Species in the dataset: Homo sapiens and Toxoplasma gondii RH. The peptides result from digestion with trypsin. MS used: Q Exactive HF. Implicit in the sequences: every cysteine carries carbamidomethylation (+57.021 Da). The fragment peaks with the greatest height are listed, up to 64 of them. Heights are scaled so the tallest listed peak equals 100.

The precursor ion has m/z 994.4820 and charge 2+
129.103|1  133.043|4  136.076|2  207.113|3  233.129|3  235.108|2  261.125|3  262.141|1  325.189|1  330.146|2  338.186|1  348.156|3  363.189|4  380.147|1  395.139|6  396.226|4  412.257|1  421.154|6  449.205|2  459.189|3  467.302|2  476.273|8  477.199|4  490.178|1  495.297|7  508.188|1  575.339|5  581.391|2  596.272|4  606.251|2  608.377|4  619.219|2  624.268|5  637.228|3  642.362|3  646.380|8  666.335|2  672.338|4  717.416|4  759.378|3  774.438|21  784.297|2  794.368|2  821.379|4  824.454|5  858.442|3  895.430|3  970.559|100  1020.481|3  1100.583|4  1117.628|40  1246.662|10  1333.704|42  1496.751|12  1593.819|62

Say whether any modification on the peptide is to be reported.
No.

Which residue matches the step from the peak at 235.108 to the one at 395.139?
Gap of 160.031 observed, consistent with residue mass 160.031 for cysteine (C) with carbamidomethylation.

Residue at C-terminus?
Residue: lysine (K).

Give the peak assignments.
262.141 -> y(2); 363.189 -> y(3); 476.273 -> y(4); 575.339 -> y(5); 646.380 -> y(6); 717.416 -> y(7); 774.438 -> y(8); 970.559 -> y(10); 1117.628 -> y(11); 1246.662 -> y(12); 1333.704 -> y(13); 1593.819 -> y(15); 235.108 -> b(2); 395.139 -> b(3); 129.103 -> y(1)-H2O; 207.113 -> a(2); 233.129 -> internal-PY-CO; 261.125 -> internal-PY; 325.189 -> internal-PVGA; 330.146 -> internal-PYS-H2O; 348.156 -> internal-PYS; 380.147 -> internal-YSE; 396.226 -> internal-PVGAA; 421.154 -> internal-YCP; 477.199 -> internal-PYSE; 495.297 -> internal-PVGAAV; 508.188 -> internal-CPYS; 624.268 -> internal-PYSEF; 133.043 -> Imm-C(cam); 136.076 -> Imm-Y

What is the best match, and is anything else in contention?
AYCPYSEFPVGAAVLTDK
Confidence in the match: 0.99

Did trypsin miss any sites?
No site was missed.

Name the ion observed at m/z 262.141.
m/z 262.141 is y(2): the last 2 residues (DK), charge 1+.